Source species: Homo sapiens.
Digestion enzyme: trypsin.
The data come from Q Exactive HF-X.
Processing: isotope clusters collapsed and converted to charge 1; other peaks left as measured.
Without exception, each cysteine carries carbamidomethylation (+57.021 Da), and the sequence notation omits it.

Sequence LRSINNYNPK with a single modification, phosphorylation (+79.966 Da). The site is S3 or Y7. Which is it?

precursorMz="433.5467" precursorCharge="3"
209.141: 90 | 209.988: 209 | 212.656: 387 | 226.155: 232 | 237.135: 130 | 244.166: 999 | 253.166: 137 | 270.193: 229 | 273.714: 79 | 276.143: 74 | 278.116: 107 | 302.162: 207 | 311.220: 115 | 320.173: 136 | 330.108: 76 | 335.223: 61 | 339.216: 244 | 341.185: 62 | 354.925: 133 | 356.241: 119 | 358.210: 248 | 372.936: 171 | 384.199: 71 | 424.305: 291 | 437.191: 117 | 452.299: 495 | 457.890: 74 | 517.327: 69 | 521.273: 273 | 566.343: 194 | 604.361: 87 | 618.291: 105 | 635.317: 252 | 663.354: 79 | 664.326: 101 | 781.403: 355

The fragment evidence, b3 at 437.191, y4 at 521.273 and y5 at 635.317, agrees with S3 but not with Y7. Assigned site S3: LRS[Phospho]INNYNPK.

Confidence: 99%
Ion assignments: y2-H2O 226.155, y2 244.166, b2-NH3 253.166, b2 270.193, internal NY 278.116, b3-H3PO4 339.216, y3-NH3 341.185, y3 358.210, b3 437.191, b4-H3PO4 452.299, y4 521.273, b5-H3PO4 566.343, y5-NH3 618.291, y5 635.317